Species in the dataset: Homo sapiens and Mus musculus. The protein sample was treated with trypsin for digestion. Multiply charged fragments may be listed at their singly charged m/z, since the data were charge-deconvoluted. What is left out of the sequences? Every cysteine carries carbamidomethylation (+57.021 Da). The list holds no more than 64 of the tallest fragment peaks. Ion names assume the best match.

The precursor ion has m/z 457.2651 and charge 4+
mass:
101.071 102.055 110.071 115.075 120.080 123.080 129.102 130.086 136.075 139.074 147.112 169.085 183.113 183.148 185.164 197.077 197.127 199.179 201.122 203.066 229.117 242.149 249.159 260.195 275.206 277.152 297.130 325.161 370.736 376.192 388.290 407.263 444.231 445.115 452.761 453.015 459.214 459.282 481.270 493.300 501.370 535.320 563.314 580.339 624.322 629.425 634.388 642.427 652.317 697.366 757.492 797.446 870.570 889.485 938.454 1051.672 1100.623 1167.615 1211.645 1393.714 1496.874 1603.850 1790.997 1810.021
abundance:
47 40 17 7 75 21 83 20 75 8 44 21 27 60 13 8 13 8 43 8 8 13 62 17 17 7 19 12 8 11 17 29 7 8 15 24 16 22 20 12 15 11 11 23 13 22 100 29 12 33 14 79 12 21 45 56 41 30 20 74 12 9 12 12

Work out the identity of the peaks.
y1 147.112
y2 275.206
y3 388.290
y4 501.370
y5 629.425
y6 757.492
y7 870.570
y8 2+ 493.300
y9 1100.623
b2 242.149
y1-H2O 129.102
y1-NH3 130.086
y6-NH3 2+ 370.736
y10-H2O 1211.645
b4-NH3 481.270
b5-NH3 580.339
b8-H2O 938.454
a1 101.071
precursor-H2O 4+ 452.761
Imm-E 102.055
precursor-H2O 4+ iso1 453.015

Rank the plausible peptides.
{"QIKQVEDDIQQLLKK": 0.99}

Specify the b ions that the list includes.
b2.

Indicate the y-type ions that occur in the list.
y1, y2, y3, y4, y5, y6, y7, y8 and y9.

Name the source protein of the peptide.
26S proteasome regulatory subunit 7 (PSMC2, P35998, Homo sapiens), residues 44 to 58 (shared; other genes: 1).

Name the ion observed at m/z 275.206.
For m/z 275.206, the assignment is y2: the last 2 residues (KK), charge 1+.